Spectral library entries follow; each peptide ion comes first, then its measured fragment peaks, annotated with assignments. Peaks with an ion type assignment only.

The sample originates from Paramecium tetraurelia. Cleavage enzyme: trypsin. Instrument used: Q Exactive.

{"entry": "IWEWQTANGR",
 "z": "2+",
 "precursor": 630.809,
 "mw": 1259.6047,
 "mass_to_charge": [175.119,272.174,300.173,417.221,429.212,518.269,646.328,832.409,961.448,1147.530],
 "ab": [14.6,30.3,31.0,7.5,16.0,38.7,32.7,81.0,100.0,10.7],
 "ann": ["y1","a2","b2","y4","b3","y5","y6","y7","y8","y9"]}
Assignment confidence: almost certain

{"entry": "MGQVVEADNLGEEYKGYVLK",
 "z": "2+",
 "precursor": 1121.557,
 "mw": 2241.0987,
 "mass_to_charge": [101.072,104.054,129.103,147.114,186.088,260.198,285.157,317.129,384.223,416.196,498.232,515.264,579.347,707.440,870.510,913.972,963.504,999.550,1039.496,1057.488,1185.620,1298.674,1412.729,1527.749,1598.786,1727.861],
 "ab": [27.9,5.6,5.2,5.9,5.2,17.2,19.7,100.0,4.2,45.6,5.3,6.8,19.8,14.6,5.9,5.5,4.4,5.1,6.4,6.3,34.9,11.0,5.7,14.6,22.3,41.6],
 "ann": ["immonium Q","immonium M","y1-18","y1","int. GQ","y2","int. GQV","b3","int. GQVV","b4","b5-17","b5","y5","y6","y7","y16^2","y17^2","y8","b10-18","b10","y10","y11","y12","y13","y14","y15"]}
Assignment confidence: almost certain

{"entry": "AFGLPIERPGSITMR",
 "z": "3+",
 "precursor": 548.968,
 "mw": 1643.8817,
 "mass_to_charge": [120.083,173.129,175.120,183.150,191.119,201.122,205.098,211.145,219.114,276.135,459.254,496.289,523.777,580.314,607.331,620.328,628.843,685.384,713.894,761.397,1029.505],
 "ab": [19.7,4.9,6.5,4.5,16.4,1.4,1.4,2.3,13.5,23.1,5.3,2.4,2.9,5.1,1.5,6.6,100.0,2.3,43.5,9.7,2.4],
 "ann": ["immonium F","int. SI-28","y1","int. LP-28","a2","int. SI","int. FG","int. LP","b2","b3","y8^2","int. PIER","y9^2","y10^2","y5","y11-17^2","y11^2","y12^2","y13^2","y7","y9-17"]}
Assignment confidence: almost certain

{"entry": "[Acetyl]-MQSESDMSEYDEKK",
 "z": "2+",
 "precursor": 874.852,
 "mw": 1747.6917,
 "mass_to_charge": [101.072,104.054,129.103,136.077,174.059,188.103,198.087,216.096,217.080,247.076,275.210,302.118,371.139,386.240,389.146,404.249,408.138,500.180,518.194,519.268,682.340,715.297,724.295,779.816,811.378,866.343,898.415,1029.449,1126.476,1144.475,1231.517,1360.559,1447.590],
 "ab": [94.8,36.1,94.3,28.7,81.4,7.1,37.4,16.7,13.0,6.1,27.9,98.9,44.2,13.1,20.3,27.3,12.9,30.6,19.7,36.8,42.2,7.0,10.1,59.2,18.7,8.8,73.1,55.0,6.9,47.7,100.0,40.5,68.3],
 "ann": ["immonium Q","immonium M","y1-18","immonium Y","b1","int. QS-28","int. QS-18","int. QS","int. SE","int. DM","y2","b2","b3-18","y3-18","b3","y3","int. EYD","b4-18","b4","y4","y5","y12-18^2","y12^2","y13-17^2","y6","parent-17^2","y7","y8","y9-18","y9","y10","y11","y12"]}
Assignment confidence: almost certain

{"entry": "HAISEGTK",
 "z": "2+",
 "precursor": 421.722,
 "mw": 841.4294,
 "mass_to_charge": [110.072,129.101,130.086,147.113,181.109,209.104,217.082,230.149,274.104,287.171,304.177,305.182,322.188,375.152,391.209,409.217,412.716,416.215,434.225,503.245,520.251,521.257,538.262,567.289,577.273,595.283,616.330,634.341,668.339,678.315,687.368,696.333,705.377],
 "ab": [100.0,27.3,19.4,22.7,27.6,52.3,2.8,3.2,3.4,3.5,15.0,23.7,10.2,2.1,4.9,4.5,6.0,3.7,6.6,3.3,3.8,21.8,4.5,2.2,2.5,8.9,4.5,28.7,2.2,3.6,5.6,2.4,38.4],
 "ann": ["immonium H","y1-18","y1-17","y1","a2","b2","int. SE","y2-18","int. SEG","y3-18","b3-18","y3","b3","int. SEGT","b4-18","b4","parent-18^2","y4-18","y4","y5-18","b5-18","y5","b5","a6","b6-18","b6","y6-18","y6","a7","b7-18","y7-18","b7","y7"]}
Assignment confidence: almost certain